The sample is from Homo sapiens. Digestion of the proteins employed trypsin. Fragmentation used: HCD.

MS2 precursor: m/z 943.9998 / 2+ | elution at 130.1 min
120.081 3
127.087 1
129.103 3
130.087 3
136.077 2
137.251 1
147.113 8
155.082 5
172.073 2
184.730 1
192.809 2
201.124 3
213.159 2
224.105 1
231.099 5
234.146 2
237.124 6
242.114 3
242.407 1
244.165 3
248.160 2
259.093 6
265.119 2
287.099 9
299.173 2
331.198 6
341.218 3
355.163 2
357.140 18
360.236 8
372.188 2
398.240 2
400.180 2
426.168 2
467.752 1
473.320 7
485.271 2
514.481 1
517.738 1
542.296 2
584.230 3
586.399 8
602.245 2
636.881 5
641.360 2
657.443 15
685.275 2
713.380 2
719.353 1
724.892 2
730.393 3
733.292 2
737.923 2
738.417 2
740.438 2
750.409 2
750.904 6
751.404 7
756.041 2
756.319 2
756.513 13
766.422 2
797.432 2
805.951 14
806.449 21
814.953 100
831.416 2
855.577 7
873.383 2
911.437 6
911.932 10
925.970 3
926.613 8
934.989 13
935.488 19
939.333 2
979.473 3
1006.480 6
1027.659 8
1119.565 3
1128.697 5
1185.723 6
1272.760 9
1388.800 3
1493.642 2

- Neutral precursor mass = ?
  The calculation (m/z − 1.00728) × 2 returns 1885.985 Da.

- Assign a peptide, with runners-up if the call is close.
  EEPGSDSGTTAVVALIRGK
Posterior probability: 99%

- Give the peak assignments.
  y17++ (814.95) | y17-NH3++ (806.45) | precursor-NH3++ (935.49) | int. PGSD (357.14) | y6 (657.44) | y17-H2O++ (805.95) | y7 (756.51) | precursor-H2O++ (934.99) | y13 (1272.76) | y10 (1027.66) | y5 (586.40) | y1 (147.11) | y9 (926.61) | y3 (360.24) | y4 (473.32) | y8 (855.58) | y12 (1185.72) | b2 (259.09) | int. PG (155.08) | y11 (1128.70) | y13++ (636.88) | a2 (231.10) | y1-H2O (129.10) | int. PGS (242.11) | y1-NH3 (130.09) | int. AVVA (341.22) | y15++ (737.92) | y16++ (766.42) | int. PG-CO (127.09) | int. PGS-H2O (224.11)